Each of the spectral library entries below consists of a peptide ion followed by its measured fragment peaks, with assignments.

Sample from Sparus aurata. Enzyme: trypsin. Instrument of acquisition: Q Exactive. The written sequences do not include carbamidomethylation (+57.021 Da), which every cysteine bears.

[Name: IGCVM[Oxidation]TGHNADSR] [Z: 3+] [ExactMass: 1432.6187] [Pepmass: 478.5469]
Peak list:
101.072 <10>
110.072 <28> "H immonium"
129.066 <14>
129.103 <17>
130.087 <7>
133.043 <23> "C(cam) immonium"
143.082 <5>
143.118 <8> "a2"
147.113 <12>
158.093 <7> "y1-NH3"
166.087 <7>
167.093 <5>
171.077 <5>
171.113 <15> "b2"
173.129 <6>
175.119 <23> "y1"
185.093 <8>
190.065 <5> "int GC-CO"
201.033 <6>
201.124 <5>
218.060 <19> "int GC"
226.119 <14>
232.112 <13> "int CV-CO"
235.075 <6>
239.096 <5>
245.125 <9> "y2-NH3"
249.091 <6> "int M[Oxidation]T"
260.107 <5> "int CV"
262.152 <100> "y2"
266.162 <8>
317.128 <6> "int GCV"
350.163 <9> "y6++"
375.235 <13>
377.179 <8> "y3"
378.671 <6> "y7++"
395.199 <11>
401.215 <12>
448.214 <7> "y4"
491.267 <7>
495.834 <11>
496.835 <12>
502.715 <9> "y9++"
520.250 <10> "y10-CH4SO++"
537.324 <6>
552.249 <7> "y10++"
552.749 <8> "y10++ iso1"
562.259 <14> "y5"
591.309 <6>
592.313 <7>
615.324 <8>
617.291 <6>
621.285 <13>
628.777 <17> "y12-CH4SO++"
660.774 <12> "y12++"
699.316 <12> "y6"
706.353 <16>
756.341 <20> "y7"
807.402 <10>
817.392 <8>
857.386 <25> "y8"
940.433 <18>
941.423 <8>
1004.417 <7> "y9"
1059.395 <5>
END
Estimated confidence: almost certain, 99%